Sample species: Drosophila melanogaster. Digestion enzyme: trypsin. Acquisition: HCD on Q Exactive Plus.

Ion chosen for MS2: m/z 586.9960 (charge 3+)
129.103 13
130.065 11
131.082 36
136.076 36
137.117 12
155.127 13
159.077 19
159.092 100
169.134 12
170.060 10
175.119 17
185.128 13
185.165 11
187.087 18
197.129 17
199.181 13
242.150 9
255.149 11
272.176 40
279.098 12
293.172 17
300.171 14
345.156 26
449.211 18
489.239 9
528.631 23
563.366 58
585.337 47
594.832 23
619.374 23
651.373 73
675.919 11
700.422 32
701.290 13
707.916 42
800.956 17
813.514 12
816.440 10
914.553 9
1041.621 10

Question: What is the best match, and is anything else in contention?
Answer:
- SAWILM[Oxidation]DLIHPPLTK[Label:13C(6)15N(2)], 99%

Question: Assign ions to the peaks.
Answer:
131.082  a2
137.117  y1-H2O
155.127  y1
159.077  b2
159.092  immonium W
272.176  internal-WI-CO
300.171  internal-WI
345.156  b3
489.239  internal-ILM[Oxidation]D
563.366  y5
594.832  y10++
619.374  y11-CH4SO++
651.373  y11++
675.919  y12-CH4SO++
700.422  y6
707.916  y12++
800.956  y13++
813.514  y7
1041.621  y9